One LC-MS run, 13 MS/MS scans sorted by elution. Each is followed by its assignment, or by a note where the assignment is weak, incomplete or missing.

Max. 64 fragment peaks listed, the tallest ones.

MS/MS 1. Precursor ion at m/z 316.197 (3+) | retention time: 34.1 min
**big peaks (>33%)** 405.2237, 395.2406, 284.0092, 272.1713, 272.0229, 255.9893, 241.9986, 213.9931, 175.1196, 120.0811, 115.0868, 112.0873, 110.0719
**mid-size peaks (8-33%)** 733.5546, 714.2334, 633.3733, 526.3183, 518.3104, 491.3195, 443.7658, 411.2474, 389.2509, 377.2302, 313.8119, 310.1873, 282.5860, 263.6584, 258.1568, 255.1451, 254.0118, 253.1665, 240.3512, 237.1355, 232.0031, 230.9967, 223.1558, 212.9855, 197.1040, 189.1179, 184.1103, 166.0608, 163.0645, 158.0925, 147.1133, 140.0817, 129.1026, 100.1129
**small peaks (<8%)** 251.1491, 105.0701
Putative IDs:
- RTFLRPR as its M+1 isotope (confidence 99%)
Theoretical neutral mass: 944.5668 Da | Share of listed intensity explained: 38% | Bond coverage: 6 of 6
Matched peaks: 112.0873 R-NH3 immonium, 120.0811 F immonium, 158.0925 y1-NH3, 175.1196 y1, 255.1451 y2-NH3, 258.1568 b2, 272.1713 y2, 310.1873 precursor-NH3³⁺, 377.2302 a3, 395.2406 y6²⁺, 405.2237 b3, 411.2474 y3-NH3, 518.3104 b4

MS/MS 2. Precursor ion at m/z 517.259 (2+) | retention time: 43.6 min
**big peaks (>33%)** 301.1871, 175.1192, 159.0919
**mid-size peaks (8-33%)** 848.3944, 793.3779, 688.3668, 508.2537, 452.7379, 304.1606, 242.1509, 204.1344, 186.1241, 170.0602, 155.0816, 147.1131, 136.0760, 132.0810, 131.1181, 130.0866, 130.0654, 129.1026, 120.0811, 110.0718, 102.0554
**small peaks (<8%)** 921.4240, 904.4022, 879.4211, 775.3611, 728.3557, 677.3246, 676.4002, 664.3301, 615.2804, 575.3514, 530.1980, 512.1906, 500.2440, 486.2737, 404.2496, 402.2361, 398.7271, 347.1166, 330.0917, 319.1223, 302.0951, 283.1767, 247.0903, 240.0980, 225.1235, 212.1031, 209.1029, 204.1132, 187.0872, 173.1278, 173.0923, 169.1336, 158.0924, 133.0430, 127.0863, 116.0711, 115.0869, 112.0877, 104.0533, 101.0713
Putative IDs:
- EAREELMR (confidence 80%)
- another sequence or form (confidence 20%)
Matched peaks: 102.0554 a1, 104.0533 M immonium, 112.0877 R-NH3 immonium, 158.0924 y1-NH3, 173.0923 a2, 175.1192 y1, 452.7379 y7²⁺, 508.2537 precursor-H2O²⁺, 615.2804 b5, 677.3246 y5, 728.3557 b6

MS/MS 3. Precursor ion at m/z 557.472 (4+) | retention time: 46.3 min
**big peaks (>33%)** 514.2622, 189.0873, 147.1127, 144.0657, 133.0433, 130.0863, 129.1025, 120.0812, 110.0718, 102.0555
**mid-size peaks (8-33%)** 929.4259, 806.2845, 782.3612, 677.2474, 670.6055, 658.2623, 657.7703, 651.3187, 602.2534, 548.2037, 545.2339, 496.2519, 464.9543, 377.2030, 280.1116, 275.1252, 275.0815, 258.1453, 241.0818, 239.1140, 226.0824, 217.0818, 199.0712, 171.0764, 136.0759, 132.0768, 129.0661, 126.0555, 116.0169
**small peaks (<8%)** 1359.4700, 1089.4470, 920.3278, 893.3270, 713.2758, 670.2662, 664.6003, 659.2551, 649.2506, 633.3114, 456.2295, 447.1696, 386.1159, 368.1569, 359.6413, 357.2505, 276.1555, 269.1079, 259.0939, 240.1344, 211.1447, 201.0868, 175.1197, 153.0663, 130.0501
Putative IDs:
- DTC[+57.0215]RC[+57.0215]AEENC[+57.0215]FMHHTEK as its M+2 isotope (confidence 99%)
Theoretical neutral mass: 2223.8554 Da | Share of listed intensity explained: 70% | Bond coverage: 11 of 16 | Protein match: Complement C3 (C3, Q2UVX4)
Matched peaks: 102.0555 E immonium, 110.0718 H immonium, 120.0812 F immonium, 129.1025 y1-H2O, 130.0863 y1-NH3, 133.0433 C(cam) immonium, 147.1127 y1, 189.0873 a2, 199.0712 b2-H2O, 201.0868 AE internal, 217.0818 b2, 239.1140 HT internal, 241.0818 EE-H2O internal, 258.1453 y2-H2O, 259.0939 EE internal, 269.1079 MH internal, 275.0815 NC[+57.0215] internal, 275.1252 HH internal, 276.1555 y2, 368.1569 HTE internal, 377.2030 y3, 447.1696 b7²⁺, 496.2519 y4-H2O, 514.2622 y4, 545.2339 y8²⁺, 548.2037 C[+57.0215]RC[+57.0215]A internal, 602.2534 y9²⁺, 633.3114 y5-H2O, 651.3187 y5, 657.7703 y10-H2O²⁺, 658.2623 y10-NH3²⁺, 670.2662 y15³⁺, 670.6055 y15³⁺+i, 782.3612 y6, 893.3270 b7, 929.4259 y7

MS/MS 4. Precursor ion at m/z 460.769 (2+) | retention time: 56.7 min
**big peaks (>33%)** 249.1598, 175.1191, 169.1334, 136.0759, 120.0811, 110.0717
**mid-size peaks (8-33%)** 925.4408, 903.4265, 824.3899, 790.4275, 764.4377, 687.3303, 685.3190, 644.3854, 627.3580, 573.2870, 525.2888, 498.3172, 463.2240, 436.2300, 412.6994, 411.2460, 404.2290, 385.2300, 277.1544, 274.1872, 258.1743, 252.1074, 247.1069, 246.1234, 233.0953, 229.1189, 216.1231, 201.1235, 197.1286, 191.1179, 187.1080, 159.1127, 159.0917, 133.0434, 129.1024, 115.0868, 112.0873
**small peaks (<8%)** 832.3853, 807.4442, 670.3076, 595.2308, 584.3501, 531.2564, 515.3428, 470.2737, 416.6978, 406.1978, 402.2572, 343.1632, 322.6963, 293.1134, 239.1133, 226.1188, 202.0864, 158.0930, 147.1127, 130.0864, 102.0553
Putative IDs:
- LYEIARR (confidence 90%)
- IYEIARR (confidence 5%)
Theoretical neutral mass: 919.5240 Da | Share of listed intensity explained: 39% | Bond coverage: 5 of 6
Matched peaks (top candidate): 102.0553 E immonium, 112.0873 R-NH3 immonium, 136.0759 Y immonium, 158.0930 y1-NH3, 175.1191 y1, 249.1598 a2, 258.1743 y4²⁺, 277.1544 b2, 322.6963 y5²⁺, 385.2300 y3-NH3, 402.2572 y3, 404.2290 y6²⁺, 406.1978 b3, 470.2737 EIAR internal, 498.3172 y4-NH3, 515.3428 y4, 627.3580 y5-NH3, 644.3854 y5, 790.4275 y6-NH3, 807.4442 y6

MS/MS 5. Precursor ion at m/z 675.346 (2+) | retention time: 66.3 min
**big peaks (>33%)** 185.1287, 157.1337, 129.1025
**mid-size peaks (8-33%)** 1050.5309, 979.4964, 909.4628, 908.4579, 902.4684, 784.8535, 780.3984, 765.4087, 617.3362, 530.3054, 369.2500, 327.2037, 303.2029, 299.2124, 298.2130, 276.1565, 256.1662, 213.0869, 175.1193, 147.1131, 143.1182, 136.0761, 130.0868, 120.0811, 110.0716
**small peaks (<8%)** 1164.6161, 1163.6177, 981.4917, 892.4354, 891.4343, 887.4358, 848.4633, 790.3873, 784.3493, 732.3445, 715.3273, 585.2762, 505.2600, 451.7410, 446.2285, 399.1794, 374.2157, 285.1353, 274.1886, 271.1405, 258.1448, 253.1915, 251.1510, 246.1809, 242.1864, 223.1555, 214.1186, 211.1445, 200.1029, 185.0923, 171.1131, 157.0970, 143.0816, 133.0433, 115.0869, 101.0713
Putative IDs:
- AVYNHFISDGVK (confidence 99%)
Theoretical neutral mass: 1348.6776 Da | Share of listed intensity explained: 38% | Bond coverage: 8 of 11 | Protein match: Complement C3 (C3, Q2UVX4)
Matched peaks: 110.0716 H immonium, 120.0811 F immonium, 129.1025 y1-H2O, 130.0868 y1-NH3, 136.0761 Y immonium, 143.1182 a2, 147.1131 y1, 171.1131 b2, 246.1809 y2, 303.2029 y3, 399.1794 NHF internal, 451.7410 y8²⁺, 505.2600 y5, 585.2762 b5, 715.3273 b6-NH3, 732.3445 b6, 765.4087 y7, 902.4684 y8

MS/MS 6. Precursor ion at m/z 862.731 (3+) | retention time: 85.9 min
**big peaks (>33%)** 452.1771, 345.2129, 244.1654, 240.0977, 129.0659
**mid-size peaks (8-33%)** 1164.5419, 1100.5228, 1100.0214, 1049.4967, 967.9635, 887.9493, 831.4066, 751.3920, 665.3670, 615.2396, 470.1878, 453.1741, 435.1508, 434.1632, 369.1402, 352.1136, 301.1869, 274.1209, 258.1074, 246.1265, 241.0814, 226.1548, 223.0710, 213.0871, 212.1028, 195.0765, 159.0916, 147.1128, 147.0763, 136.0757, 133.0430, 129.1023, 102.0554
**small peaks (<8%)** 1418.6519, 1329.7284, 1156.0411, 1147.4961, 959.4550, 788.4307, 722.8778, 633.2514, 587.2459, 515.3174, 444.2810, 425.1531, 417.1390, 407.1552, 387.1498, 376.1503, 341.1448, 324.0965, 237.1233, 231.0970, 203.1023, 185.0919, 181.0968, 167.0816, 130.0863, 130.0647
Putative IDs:
- EQETYC[+57.0215]IC[+57.0215]GN[+0.9840]GRQTVSWAVTPK as its M+1 isotope (confidence 90%)
Theoretical neutral mass: 2584.1686 Da | Share of listed intensity explained: 71% | Bond coverage: 15 of 21 | Protein match: Alpha-2-macroglobulin (A2M, Q7SIH1)
Matched peaks: 102.0554 a1, 129.1023 y1-H2O, 130.0863 y1-NH3, 133.0430 C(cam) immonium, 136.0757 Y immonium, 147.1128 y1, 159.0916 W immonium, 203.1023 ET-CO internal, 213.0871 ET-H2O internal, 226.1548 y2-H2O, 231.0970 ET internal, 240.0977 b2-H2O, 241.0814 b2-NH3, 244.1654 y2, 246.1265 C[+57.0215]I-CO internal, 258.1074 b2, 274.1209 C[+57.0215]I internal, 345.2129 y3, 369.1402 b3-H2O, 387.1498 b3, 444.2810 y4, 470.1878 b4-H2O, 515.3174 y5, 633.2514 b5-H2O, 665.3670 y12²⁺, 722.8778 y13²⁺, 751.3920 y14²⁺, 788.4307 y7, 831.4066 y15²⁺, 887.9493 y16²⁺, 959.4550 y17-NH3²⁺, 967.9635 y17²⁺, 1049.4967 y18²⁺, 1100.0214 y19²⁺, 1100.5228 y19²⁺+i, 1164.5419 y20²⁺, 1329.7284 y12

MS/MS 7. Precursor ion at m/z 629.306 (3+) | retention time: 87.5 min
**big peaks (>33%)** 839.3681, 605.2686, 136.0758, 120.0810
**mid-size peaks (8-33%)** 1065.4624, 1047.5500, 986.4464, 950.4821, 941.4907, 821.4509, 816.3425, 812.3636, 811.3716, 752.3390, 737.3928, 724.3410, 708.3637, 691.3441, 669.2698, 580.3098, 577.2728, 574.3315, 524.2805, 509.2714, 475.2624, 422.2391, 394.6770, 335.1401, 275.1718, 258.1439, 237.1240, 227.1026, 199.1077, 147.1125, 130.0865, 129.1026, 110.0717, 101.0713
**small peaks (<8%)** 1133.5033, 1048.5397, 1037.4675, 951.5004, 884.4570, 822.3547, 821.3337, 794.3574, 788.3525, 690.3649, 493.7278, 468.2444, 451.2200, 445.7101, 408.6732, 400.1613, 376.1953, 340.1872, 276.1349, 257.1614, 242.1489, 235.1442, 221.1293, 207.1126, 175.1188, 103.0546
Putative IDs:
- RFGS[+27.9949]EFSPELQASFQK (confidence 40%)
- [+27.9949]-RFGSEFSPELQASFQK (confidence 30%)
- RFGSEFS[+27.9949]PELQASFQK (confidence 10%)
- another sequence or form (confidence 20%)
Protein match: Hemoglobin fetal subunit beta (P02081)
Matched peaks (top candidate): 101.0713 Q immonium, 120.0810 F immonium, 129.1026 y1-H2O, 130.0865 y1-NH3, 147.1125 y1, 199.1077 PE-CO internal, 227.1026 PE internal, 242.1489 LQ internal, 257.1614 y2-H2O, 258.1439 y2-NH3, 275.1718 y2, 276.1349 FQ internal, 340.1872 PEL internal, 422.2391 y3, 468.2444 PELQ internal, 509.2714 y4, 524.2805 y9²⁺, 577.2728 a5, 580.3098 y5, 605.2686 b5, 690.3649 y6-H2O, 691.3441 y6-NH3, 708.3637 y6, 724.3410 a6, 752.3390 b6, 811.3716 a7, 821.4509 y7, 839.3681 b7, 950.4821 y8, 1037.4675 a9, 1047.5500 y9, 1065.4624 b9

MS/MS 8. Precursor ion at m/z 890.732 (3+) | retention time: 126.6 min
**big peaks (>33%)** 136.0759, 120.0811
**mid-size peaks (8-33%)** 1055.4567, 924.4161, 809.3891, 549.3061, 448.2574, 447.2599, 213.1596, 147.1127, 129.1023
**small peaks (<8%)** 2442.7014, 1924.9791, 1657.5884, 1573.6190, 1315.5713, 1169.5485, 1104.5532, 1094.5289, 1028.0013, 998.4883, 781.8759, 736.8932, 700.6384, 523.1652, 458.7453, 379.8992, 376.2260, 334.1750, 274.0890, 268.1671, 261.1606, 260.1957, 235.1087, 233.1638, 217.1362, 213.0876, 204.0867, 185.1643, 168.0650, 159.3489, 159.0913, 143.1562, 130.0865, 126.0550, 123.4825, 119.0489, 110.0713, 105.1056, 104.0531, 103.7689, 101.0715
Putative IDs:
- LVYAVSGGNEDSC[+57.0215]FMIDMETGMLK as its M+3 isotope (confidence 70%)
- LVYAVSGGN[+0.9840]EDSC[+57.0215]FMIDMETGMLK as its M+2 isotope (confidence 15%)
- another sequence or form (confidence 15%)
Protein match: Protocadherin Fat 1 (FAT1, Q14517)
Matched peaks (top candidate): 104.0531 M immonium, 120.0811 F immonium, 129.1023 y1-H2O, 130.0865 y1-NH3, 136.0759 Y immonium, 147.1127 y1, 185.1643 a2, 213.1596 b2, 235.1087 YA internal, 260.1957 y2, 334.1750 VYA internal, 376.2260 b3, 447.2599 b4, 448.2574 y4, 549.3061 y5, 809.3891 y7, 924.4161 y8

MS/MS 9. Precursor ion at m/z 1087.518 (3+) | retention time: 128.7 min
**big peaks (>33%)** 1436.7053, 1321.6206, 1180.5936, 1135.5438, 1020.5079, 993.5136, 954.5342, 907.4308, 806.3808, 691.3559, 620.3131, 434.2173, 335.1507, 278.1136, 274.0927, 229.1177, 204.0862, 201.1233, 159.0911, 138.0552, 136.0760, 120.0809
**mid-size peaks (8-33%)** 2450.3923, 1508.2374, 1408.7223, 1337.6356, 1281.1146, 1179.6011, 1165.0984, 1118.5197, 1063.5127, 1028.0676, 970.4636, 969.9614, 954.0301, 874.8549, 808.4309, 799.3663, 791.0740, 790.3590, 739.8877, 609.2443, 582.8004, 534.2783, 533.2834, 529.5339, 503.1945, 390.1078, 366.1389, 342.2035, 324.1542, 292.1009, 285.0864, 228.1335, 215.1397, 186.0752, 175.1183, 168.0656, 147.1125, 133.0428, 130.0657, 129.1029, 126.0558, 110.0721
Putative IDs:
- VEIFYRGQWGTVC[+57.0215]DNLWDLTDASVVC[+57.0215]R as its M+1 isotope (confidence 98%)
Theoretical neutral mass: 3258.5227 Da | Share of listed intensity explained: 63% | Bond coverage: 17 of 26 | Protein match: Galectin-3-binding protein (LGALS3BP, Q08380)
Matched peaks: 120.0809 F immonium, 133.0428 C(cam) immonium, 136.0760 Y immonium, 159.0911 W immonium, 175.1183 y1, 201.1233 a2, 215.1397 LT internal, 228.1335 NL internal, 229.1177 b2, 335.1507 y2, 342.2035 b3, 390.1078 C[+57.0215]DN internal, 434.2173 y3, 503.1945 C[+57.0215]DNL internal, 533.2834 y4, 620.3131 y5, 691.3559 y6, 790.3590 b13-NH3²⁺, 806.3808 y7, 808.4309 b6, 907.4308 y8, 969.9614 b16²⁺, 970.4636 b16²⁺+i, 993.5136 b8, 1020.5079 y9, 1118.5197 y10-NH3, 1135.5438 y10, 1179.6011 b9, 1321.6206 y11, 1436.7053 b12

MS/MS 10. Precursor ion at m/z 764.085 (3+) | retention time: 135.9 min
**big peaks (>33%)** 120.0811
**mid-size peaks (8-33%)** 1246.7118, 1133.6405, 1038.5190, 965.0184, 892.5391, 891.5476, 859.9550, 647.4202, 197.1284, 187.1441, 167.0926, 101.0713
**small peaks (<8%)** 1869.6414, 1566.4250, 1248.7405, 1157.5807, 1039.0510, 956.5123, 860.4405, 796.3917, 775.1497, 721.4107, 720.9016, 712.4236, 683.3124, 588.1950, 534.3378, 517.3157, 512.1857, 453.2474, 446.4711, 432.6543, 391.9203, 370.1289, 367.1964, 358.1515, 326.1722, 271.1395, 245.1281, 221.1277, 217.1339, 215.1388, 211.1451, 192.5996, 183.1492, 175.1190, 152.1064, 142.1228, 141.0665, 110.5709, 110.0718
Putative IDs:
- LTFPLDYH[+57.0215]LNQPFIFVLR (confidence 55%)
- LTFPLDYH[+57.0215]LNQPFLFVLR (confidence 15%)
- another sequence or form (confidence 30%)
Matched peaks (top candidate): 101.0713 Q immonium, 110.0718 H immonium, 120.0811 F immonium, 175.1190 y1, 183.1492 PL-CO internal, 187.1441 a2, 197.1284 b2-H2O, 211.1451 PL internal, 215.1388 b2, 217.1339 FP-CO internal, 245.1281 FP internal, 326.1722 PLD internal, 358.1515 YH[+57.0215] internal, 517.3157 y4-NH3, 534.3378 y4, 647.4202 y5, 683.3124 PLDYH[+57.0215] internal, 720.9016 y11²⁺, 796.3917 PLDYH[+57.0215]L internal, 859.9550 y13²⁺, 891.5476 y7, 956.5123 y15-NH3²⁺, 965.0184 y15²⁺, 1133.6405 y9, 1157.5807 b9, 1246.7118 y10

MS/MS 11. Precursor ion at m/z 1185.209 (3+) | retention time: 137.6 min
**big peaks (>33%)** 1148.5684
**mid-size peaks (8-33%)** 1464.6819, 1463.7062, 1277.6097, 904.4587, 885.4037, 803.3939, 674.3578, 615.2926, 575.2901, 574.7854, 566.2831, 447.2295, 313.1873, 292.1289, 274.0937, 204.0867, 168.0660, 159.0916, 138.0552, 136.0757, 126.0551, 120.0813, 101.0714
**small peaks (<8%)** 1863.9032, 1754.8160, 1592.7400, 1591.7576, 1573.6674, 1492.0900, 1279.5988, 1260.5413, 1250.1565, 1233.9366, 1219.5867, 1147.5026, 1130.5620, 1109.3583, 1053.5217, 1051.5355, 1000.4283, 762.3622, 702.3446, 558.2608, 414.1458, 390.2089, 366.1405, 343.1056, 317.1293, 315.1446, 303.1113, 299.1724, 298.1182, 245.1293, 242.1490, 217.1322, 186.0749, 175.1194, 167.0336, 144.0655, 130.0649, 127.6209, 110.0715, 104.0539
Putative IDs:
- ALQC[+57.0215]AAFN[+0.9840]SQEFMGQLYQWEPFTEVQGSQR as its M+2 isotope (confidence 35%)
- ALQC[+57.0215]AAFNSQEFMGQLYQWEPFTEVQGSQR as its M+3 isotope (confidence 30%)
- ALQC[+57.0215]AAFNSQ[+0.9840]EFMGQLYQWEPFTEVQGSQR as its M+2 isotope (confidence 10%)
- ALQC[+57.0215]AAFNSQEFMGQ[+0.9840]LYQWEPFTEVQGSQR as its M+2 isotope (confidence 10%)
Protein match: ADAMTS-like protein 4 (ADAMTSL4, Q6UY14)
Matched peaks (top candidate): 101.0714 Q immonium, 104.0539 M immonium, 120.0813 F immonium, 136.0757 Y immonium, 159.0916 W immonium, 175.1194 y1, 217.1322 PF-CO internal, 242.1490 LQ internal, 245.1293 PF internal, 292.1289 YQ internal, 299.1724 GQL internal, 303.1113 C[+57.0215]AA internal, 313.1873 b3, 315.1446 QW internal, 317.1293 MGQ internal, 390.2089 y3, 447.2295 y4, 558.2608 y5-NH3, 566.2831 y10-NH3²⁺, 574.7854 y10²⁺, 575.2901 y5, 615.2926 b6, 674.3578 y6, 702.3446 PFTEVQ internal, 762.3622 b7, 803.3939 y7, 904.4587 y8, 1130.5620 y10-H2O, 1148.5684 y10, 1277.6097 y11, 1463.7062 y12, 1591.7576 y13, 1754.8160 y14

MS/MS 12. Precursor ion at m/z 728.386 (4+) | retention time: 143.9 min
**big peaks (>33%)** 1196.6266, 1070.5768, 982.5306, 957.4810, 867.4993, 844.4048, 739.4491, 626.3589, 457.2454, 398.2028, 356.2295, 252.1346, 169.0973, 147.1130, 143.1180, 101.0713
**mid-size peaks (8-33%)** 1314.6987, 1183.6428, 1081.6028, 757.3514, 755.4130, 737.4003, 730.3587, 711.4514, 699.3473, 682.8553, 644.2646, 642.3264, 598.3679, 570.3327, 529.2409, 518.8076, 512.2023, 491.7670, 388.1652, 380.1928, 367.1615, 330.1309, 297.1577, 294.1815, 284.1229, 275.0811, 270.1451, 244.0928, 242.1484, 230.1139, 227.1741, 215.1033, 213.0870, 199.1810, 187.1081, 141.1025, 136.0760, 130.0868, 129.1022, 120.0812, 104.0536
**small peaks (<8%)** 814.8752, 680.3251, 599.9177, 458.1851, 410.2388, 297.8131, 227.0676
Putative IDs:
- GLIKEALEN[+0.9840]IDPATQMLILNC[+57.0215]IYFK as its M+2 isotope (confidence 70%)
- GLIKEALENIDPATQ[+0.9840]MLILNC[+57.0215]IYFK as its M+2 isotope (confidence 15%)
- GLIKEALENIDPATQMLILNC[+57.0215]IYFK as its M+3 isotope (confidence 5%)
Protein match: Heparin cofactor 2 (Serpind1, P49182)
Matched peaks (top candidate): 101.0713 Q immonium, 104.0536 M immonium, 120.0812 F immonium, 129.1022 y1-H2O, 130.0868 y1-NH3, 136.0760 Y immonium, 143.1180 a2, 147.1130 y1, 252.1346 PAT-H2O internal, 270.1451 PAT internal, 284.1229 DPA internal, 294.1815 y2, 388.1652 LNC[+57.0215] internal, 398.2028 PATQ internal, 457.2454 y3, 529.2409 PATQM internal, 570.3327 y4, 642.3264 PATQML internal, 730.3587 y5, 844.4048 y6, 957.4810 y7, 1070.5768 y8, 1183.6428 y9, 1314.6987 y10

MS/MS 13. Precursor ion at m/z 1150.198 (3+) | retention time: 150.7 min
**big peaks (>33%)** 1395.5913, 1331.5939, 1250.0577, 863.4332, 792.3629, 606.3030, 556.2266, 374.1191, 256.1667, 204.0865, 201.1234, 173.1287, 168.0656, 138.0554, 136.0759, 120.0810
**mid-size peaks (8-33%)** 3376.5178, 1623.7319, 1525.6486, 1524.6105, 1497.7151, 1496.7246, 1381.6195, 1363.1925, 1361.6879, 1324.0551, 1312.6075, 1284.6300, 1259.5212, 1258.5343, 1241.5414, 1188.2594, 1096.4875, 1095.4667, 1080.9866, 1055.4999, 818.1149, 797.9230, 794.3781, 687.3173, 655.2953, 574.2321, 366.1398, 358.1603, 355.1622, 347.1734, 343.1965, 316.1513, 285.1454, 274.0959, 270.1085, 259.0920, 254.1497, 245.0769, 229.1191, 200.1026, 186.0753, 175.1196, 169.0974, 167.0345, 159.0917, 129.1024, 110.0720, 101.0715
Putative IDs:
- LSIDEEVYFENLMQLVEHYTSDADGLC[+57.0215]TR as its M+1 isotope (confidence 90%)
Theoretical neutral mass: 3446.5646 Da | Share of listed intensity explained: 45% | Bond coverage: 12 of 28 | Protein match: Tyrosine-protein kinase CSK (CSK, P41240)
Matched peaks: 101.0715 Q immonium, 110.0720 H immonium, 120.0810 F immonium, 136.0759 Y immonium, 173.1287 a2, 175.1196 y1, 201.1234 b2, 316.1513 SID internal, 358.1603 IDE internal, 374.1191 DEE internal, 606.3030 y5, 687.3173 b6, 792.3629 y7, 1095.4667 y10, 1241.5414 y21-NH3²⁺, 1250.0577 y21²⁺, 1258.5343 y11, 1331.5939 y22²⁺, 1395.5913 y12, 1497.7151 b26-H2O²⁺, 1524.6105 y13, 1623.7319 y14

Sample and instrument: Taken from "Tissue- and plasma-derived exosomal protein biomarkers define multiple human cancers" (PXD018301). Species in the dataset: Homo sapiens and Mus musculus. Conditions of this sample: material: exosomes from cell culture supernatant; extract: sequential ultracentrifugation, tryptic digest. Enzymatic digestion was performed using trypsin. Fragmentation: HCD.